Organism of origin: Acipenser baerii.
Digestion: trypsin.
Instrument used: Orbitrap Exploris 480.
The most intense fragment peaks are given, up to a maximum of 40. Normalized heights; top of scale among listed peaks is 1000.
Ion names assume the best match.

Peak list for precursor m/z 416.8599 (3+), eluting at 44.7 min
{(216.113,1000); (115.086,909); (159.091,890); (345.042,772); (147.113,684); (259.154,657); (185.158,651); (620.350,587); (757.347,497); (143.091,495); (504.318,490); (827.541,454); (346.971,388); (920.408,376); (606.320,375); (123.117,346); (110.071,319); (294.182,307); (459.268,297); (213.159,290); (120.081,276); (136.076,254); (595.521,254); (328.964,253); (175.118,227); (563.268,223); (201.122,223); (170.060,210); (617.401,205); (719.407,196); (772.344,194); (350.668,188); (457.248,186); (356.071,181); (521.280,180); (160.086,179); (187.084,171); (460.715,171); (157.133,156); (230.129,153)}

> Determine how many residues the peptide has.
Residue count: 11.

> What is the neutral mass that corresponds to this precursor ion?
1247.558 Da, i.e. (m/z − 1.00728) × 3.

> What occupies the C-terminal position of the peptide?
Residue: lysine (K).

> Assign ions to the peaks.
| m/z | ion |
|---|---|
| 115.086 | a2+ |
| 159.091 | W immonium |
| 147.113 | y1+ |
| 757.347 | y7+ |
| 920.408 | y8+ |
| 110.071 | H immonium |
| 136.076 | Y immonium |
| 563.268 | y5+ |
| 350.668 | y6++ |
| 460.715 | y8++ |

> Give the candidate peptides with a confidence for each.
#1 AAWYGHC[+45.9877]PGLK (very strong)